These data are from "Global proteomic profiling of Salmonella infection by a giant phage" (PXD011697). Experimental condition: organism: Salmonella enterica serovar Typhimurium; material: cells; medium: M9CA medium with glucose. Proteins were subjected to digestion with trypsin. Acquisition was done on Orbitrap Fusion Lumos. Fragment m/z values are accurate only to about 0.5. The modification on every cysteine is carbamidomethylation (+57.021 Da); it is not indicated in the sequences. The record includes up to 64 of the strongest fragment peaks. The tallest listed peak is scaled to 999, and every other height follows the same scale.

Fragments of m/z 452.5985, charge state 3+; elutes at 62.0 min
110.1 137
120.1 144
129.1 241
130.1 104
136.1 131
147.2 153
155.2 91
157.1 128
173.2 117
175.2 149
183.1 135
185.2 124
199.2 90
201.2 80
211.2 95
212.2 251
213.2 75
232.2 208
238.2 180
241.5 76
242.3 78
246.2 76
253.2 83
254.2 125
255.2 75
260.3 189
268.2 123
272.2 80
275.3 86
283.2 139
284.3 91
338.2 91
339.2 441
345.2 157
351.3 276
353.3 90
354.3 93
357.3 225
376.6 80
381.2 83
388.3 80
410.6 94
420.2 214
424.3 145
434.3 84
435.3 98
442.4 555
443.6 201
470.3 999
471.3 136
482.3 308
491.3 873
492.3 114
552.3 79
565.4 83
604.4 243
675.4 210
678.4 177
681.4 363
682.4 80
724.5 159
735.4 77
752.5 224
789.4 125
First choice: RLSIPNAIACIK 99%
Modifications: only the fixed ones
Chemical formula: C59H106N18O16S
Error: -1.3 ppm
Matched intensity: 53%
Precursor neutral mass: 1354.774 Da
Assignments: 470.3 = b4, 491.3 = y4, 442.4 = a4, 339.2 = b3-H2O, 681.4 = b6, 604.4 = y5, 129.1 = a1 or y1-H2O, 357.3 = b3, 752.5 = b7, 420.2 = y3, 675.4 = y6, 260.3 = y2, 147.2 = y1, 424.3 = b8-H2O++, 471.3 = b4 M+1, 789.4 = y7, 492.3 = y4 M+1, 338.2 = y6++, 253.2 = b2-NH3, 376.6 = b7++, 682.4 = b6 M+1, 735.4 = b7-NH3, 246.2 = y4++